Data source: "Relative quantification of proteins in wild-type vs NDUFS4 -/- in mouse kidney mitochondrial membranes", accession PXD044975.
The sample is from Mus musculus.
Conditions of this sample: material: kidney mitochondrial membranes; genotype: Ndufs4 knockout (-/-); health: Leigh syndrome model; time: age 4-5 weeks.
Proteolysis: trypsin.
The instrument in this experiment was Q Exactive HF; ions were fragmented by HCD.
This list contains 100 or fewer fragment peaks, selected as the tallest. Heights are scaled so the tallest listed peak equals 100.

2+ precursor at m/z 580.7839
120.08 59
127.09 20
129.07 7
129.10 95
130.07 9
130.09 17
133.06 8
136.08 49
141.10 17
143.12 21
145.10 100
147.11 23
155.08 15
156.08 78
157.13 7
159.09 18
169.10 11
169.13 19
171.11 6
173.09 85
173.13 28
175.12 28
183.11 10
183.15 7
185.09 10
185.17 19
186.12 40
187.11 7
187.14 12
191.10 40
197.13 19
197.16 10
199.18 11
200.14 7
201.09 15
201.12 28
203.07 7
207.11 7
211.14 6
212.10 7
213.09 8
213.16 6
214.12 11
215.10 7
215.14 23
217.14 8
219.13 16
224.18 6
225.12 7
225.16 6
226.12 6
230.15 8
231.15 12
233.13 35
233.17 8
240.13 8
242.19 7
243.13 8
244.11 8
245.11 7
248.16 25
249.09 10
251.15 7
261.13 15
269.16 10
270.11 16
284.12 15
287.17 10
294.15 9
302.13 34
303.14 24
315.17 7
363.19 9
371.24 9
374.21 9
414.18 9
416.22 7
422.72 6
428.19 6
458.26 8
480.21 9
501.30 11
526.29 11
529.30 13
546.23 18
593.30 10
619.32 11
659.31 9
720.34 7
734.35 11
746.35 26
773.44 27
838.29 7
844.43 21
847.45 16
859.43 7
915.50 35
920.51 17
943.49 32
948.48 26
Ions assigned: {"156.08": "y1 +H", "303.14": "y2 +F", "546.23": "y4 +DQ", "659.31": "y5 +L", "746.35": "y6 +S", "859.43": "y7 +L", "173.09": "b2 +TA", "302.13": "b3 +E", "414.18": "y3-NH3", "155.08": "b2-H2O", "284.12": "b3-H2O", "145.10": "a2", "120.08": "immonium F"}
Likeliest peptide: TAELSLDQFH
Confidence: confident, 99%
Next best: none
PTMs: none; Chemical formula: C51H77N13O18; Theoretical neutral mass: 1159.5510 Da; Bond coverage: 7 of 9; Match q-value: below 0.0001; Organism: Mus musculus; Precursor neutral mass: 1159.553 Da; Peptide ends: one end was not made by the enzyme; Stretches of unproven order: T1-A2, D7-Q8